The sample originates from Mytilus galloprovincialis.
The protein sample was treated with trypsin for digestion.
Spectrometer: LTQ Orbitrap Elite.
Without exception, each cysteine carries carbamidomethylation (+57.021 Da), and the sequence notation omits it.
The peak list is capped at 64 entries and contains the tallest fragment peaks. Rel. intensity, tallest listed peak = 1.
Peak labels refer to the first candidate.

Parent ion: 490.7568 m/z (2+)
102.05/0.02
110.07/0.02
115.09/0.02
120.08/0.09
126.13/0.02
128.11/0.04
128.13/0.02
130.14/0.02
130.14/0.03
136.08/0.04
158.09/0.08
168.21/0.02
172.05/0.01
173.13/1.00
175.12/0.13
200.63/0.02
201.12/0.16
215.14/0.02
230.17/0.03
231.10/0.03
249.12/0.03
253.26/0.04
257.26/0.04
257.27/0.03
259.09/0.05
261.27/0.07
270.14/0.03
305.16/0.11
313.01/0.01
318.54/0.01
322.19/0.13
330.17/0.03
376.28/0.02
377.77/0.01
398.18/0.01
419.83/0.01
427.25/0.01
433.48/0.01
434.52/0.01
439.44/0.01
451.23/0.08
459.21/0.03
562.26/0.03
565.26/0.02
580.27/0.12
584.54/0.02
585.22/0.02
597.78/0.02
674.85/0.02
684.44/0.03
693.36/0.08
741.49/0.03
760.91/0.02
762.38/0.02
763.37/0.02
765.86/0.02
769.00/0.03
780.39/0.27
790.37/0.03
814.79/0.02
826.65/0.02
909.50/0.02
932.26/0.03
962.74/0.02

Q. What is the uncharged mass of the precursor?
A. With 1.00728 as the proton mass, (m/z − 1.00728) × 2 = 979.499 Da.

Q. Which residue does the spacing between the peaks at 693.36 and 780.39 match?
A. A residue mass of 87.03, that of serine (S), matches the observed gap of 87.03.

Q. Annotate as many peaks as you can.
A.
m/z 175.12: y1
m/z 322.19: y2
m/z 451.23: y3
m/z 580.27: y4
m/z 693.36: y5
m/z 780.39: y6
m/z 201.12: b2
m/z 158.09: y1-17
m/z 305.16: y2-17
m/z 562.26: y4-18
m/z 762.38: y6-18
m/z 763.37: y6-17
m/z 270.14: b3-18
m/z 173.13: a2
m/z 231.10: internal EE-28
m/z 259.09: internal EE
m/z 330.17: internal SLE
m/z 459.21: internal SLEE
m/z 102.05: imm. E
m/z 120.08: imm. F

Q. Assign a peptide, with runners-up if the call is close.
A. SLSLEEFR [0.99]

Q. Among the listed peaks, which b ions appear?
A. b2.

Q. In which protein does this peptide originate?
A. Uncharacterized protein (MGAL_10B017109, A0A8B6EXB3), residues 179 to 186; the same sequence is also encoded elsewhere (other genes: 1).

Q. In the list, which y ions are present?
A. y1, y2, y3, y4, y5 and y6.